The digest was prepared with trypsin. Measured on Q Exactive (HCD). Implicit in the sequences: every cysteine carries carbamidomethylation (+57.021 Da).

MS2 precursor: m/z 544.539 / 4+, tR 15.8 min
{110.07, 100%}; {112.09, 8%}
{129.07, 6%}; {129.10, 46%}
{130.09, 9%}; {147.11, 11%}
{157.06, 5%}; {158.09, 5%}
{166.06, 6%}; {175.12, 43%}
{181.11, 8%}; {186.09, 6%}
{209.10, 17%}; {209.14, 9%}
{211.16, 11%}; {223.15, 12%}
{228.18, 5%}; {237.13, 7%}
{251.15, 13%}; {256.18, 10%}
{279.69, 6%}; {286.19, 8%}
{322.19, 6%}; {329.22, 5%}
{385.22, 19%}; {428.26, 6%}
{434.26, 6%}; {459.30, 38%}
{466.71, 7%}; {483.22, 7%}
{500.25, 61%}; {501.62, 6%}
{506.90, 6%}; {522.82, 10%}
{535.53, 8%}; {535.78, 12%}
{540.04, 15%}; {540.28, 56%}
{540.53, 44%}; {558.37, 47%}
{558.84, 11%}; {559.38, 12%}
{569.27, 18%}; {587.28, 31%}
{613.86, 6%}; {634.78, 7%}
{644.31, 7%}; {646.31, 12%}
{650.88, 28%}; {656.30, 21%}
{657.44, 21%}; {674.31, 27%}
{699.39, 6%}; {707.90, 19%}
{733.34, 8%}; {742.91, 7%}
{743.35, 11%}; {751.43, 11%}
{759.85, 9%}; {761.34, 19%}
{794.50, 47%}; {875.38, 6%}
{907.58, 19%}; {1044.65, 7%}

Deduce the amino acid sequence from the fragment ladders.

At charge 4+, a precursor m/z of 544.539 gives a neutral mass of 2174.127 Da.

The y series goes from the C-terminus, and its starting value is water plus a proton (19.018):
y1 175.12: +156.10 = R
y(n) 459.30: +284.18 = maybe K + R; order not shown
y(n) 558.37: +99.07 = V
y(n) 657.44: +99.07 = V
y(n) 794.50: +137.06 = H
y(n) 907.58: +113.08 = L/I
y(n) 1044.65: +137.07 = H
Gap from the last y ion to MH+: 1130.48 = unidentified residues

The b ions, taken from the N-terminus, build up from a proton (1.007):
b2 256.18: +255.17 = maybe R + V; order not shown
b3 385.22: +129.04 = E
b4 500.25: +115.03 = D
b5 587.28: +87.03 = S
b6 674.31: +87.03 = S
b7 761.34: +87.03 = S
b8 875.38: +114.04 = N

The complement of y 1044.65 lies 256.11 from b 875.38: possibly Q + Q

Result: (255.17 Da)EDSSSN(256.11 Da)HLHVV(284.18 Da)R, incomplete where a mass is shown. Read L as L or I.

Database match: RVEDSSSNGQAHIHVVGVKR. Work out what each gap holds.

- RV: calculated 255.170, observed 255.17
- GQA: calculated 256.117, observed 256.11
- GVK: calculated 284.185, observed 284.18
The whole peptide comes to 2174.130 Da, against 2174.127 measured.

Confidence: high
Fragment matches:
- 175.12: y1
- 459.30: y4
- 558.37: y5
- 279.69: y5^2
- 657.44: y6
- 329.22: y6^2
- 794.50: y7
- 907.58: y8
- 1044.65: y9
- 522.82: y9^2
- 650.88: y12^2
- 434.26: y12^3
- 707.90: y13^2
- 256.18: b2
- 385.22: b3
- 500.25: b4
- 587.28: b5
- 674.31: b6
- 761.34: b7
- 875.38: b8
- 466.71: b9^2
- 634.78: b12^2
- 759.85: b14^2
- 506.90: b14^3
- 158.09: y1-17
- 286.19: y2-17
- 613.86: y11-17^2
- 699.39: y13-17^2
- 742.91: y14-17^2
- 483.22: b4-17
- 569.27: b5-18
- 656.30: b6-18
- 228.18: a2
- 646.31: a6
- 733.34: a7
- 540.04: prec-18^4
- 540.28: prec-17^4
- 181.11: internal AH-28
- 186.09: internal GQ
- 209.10: internal AH
- 209.14: internal HV-28
- 223.15: internal HI-28
- 237.13: internal HV
- 251.15: internal HI
- 322.19: internal AHI
- 110.07: immonium H
- 112.09: immonium R-17
- 540.53: prec-17^4 M+1